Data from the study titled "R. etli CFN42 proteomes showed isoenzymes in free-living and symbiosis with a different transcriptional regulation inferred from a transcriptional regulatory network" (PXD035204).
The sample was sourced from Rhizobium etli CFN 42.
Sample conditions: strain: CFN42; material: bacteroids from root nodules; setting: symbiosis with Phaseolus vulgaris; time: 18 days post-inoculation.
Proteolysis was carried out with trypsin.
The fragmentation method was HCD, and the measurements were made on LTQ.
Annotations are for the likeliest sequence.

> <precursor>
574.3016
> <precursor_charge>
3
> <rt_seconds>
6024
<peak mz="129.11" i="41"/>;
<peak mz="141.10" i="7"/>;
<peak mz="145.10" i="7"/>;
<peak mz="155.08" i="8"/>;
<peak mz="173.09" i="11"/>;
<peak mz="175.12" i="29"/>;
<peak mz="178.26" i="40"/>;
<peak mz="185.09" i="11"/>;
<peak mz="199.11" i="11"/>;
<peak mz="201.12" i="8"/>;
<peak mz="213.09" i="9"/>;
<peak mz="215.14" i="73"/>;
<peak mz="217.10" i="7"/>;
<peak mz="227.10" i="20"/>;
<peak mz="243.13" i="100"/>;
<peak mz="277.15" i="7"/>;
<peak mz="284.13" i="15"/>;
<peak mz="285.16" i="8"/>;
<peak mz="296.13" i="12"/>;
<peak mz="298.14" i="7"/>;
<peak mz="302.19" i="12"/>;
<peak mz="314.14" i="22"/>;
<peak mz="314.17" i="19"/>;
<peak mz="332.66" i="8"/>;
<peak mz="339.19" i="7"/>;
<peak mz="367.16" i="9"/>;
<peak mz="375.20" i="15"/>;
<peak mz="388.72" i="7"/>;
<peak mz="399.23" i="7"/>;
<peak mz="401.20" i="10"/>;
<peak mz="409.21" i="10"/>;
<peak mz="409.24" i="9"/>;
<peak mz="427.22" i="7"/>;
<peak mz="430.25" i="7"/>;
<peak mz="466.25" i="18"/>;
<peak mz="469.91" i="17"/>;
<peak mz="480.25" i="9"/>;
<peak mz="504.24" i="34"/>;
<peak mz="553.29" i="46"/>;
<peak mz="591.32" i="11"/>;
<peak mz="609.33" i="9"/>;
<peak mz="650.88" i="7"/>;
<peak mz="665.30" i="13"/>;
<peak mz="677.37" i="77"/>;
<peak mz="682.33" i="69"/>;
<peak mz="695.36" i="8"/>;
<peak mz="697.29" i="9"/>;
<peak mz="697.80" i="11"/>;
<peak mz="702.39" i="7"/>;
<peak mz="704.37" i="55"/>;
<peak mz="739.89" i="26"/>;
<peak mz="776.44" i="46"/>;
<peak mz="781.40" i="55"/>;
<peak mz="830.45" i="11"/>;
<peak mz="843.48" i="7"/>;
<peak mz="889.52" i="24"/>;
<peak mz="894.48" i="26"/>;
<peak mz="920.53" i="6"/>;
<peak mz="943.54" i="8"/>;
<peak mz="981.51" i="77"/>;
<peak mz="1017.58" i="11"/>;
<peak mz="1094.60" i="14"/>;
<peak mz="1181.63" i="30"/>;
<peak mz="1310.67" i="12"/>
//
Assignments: internal GP = 155.08, y1 = 175.12, internal PE-CO = 199.11, internal SI = 201.12, a2 = 215.14, internal PE = 227.10, b2 = 243.13, y5++ = 277.15, internal PES-H2O = 296.13, internal EAP = 298.14, internal PES = 314.14, b3 = 314.17, y6-H2O++ = 332.66, y3 = 409.24, internal PESI = 427.22, y4 = 466.25, y13+++ = 469.91, y5 = 553.29, y11++ = 591.32, y6-NH3 = 665.30, y6 = 682.33, y13-H2O++ = 695.36, y13++ = 704.37, y14++ = 739.89, y7 = 781.40, y8 = 894.48, y9 = 981.51, y10 = 1094.60, y11 = 1181.63, y12 = 1310.67
Proposed peptide: LEAPESISLVESGPHR, very high
Modifications: none
Explained intensity: 61%
Backbone bonds with an ion: 13 of 15
From protein: Alpha-mannosidase protein (RHE_PF00487, Q2JYF9)
Protein positions: 686-701
Taxon: Rhizobium etli
Observed mass: 1719.883 Da
Order not shown by the fragments: L1-E2, P14-H15